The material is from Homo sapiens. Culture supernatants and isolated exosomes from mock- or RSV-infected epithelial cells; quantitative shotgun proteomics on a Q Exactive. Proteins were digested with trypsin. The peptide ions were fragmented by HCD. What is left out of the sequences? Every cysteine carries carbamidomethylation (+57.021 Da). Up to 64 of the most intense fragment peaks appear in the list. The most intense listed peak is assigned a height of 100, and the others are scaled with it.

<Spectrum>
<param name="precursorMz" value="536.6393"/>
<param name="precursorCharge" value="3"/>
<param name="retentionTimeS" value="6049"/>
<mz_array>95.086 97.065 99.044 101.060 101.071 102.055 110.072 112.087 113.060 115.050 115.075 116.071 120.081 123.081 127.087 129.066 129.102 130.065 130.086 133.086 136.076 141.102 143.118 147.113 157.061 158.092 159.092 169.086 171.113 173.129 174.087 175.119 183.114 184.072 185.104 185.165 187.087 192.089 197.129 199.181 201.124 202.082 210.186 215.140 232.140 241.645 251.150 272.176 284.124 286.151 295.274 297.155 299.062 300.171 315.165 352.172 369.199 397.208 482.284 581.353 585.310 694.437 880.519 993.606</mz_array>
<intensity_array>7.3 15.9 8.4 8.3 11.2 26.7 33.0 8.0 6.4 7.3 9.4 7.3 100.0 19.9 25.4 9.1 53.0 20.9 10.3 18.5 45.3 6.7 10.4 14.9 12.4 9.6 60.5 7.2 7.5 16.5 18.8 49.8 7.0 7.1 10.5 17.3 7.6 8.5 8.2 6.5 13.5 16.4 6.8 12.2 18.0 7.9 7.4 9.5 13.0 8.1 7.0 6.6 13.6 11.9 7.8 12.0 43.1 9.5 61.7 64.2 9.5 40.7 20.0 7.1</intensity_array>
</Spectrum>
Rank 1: NSLK[+43.0058]ELWLVIHGR, 95%
Modified residues: carbamylation on K4
Calculated monoisotopic mass: 1606.8944 Da
Precursor mass error: +1.1 ppm
Backbone bonds with an ion: 10 of 12
Source protein: Cytochrome b5 type B (CYB5B, O43169)
Protein's organism: Homo sapiens
Marked peaks:
- 175.119: y(1)
- 232.140: y(2)
- 369.199: y(3)
- 185.104: y(3)(2+)
- 482.284: y(4)
- 241.645: y(4)(2+)
- 581.353: y(5)
- 694.437: y(6)
- 880.519: y(7)
- 993.606: y(8)
- 202.082: b(2)
- 315.165: b(3)
- 158.092: y(1)-17
- 352.172: y(3)-17
- 184.072: b(2)-18
- 297.155: b(3)-18
- 174.087: a(2)
- 173.129: internal SL-28
- 183.114: internal SL-18
- 201.124: internal SL
- 251.150: internal IH
- 272.176: internal LW-28
- 300.171: internal LW
- 102.055: imm(E)
- 110.072: imm(H)
- 112.087: imm(R-17)
- 159.092: imm(W)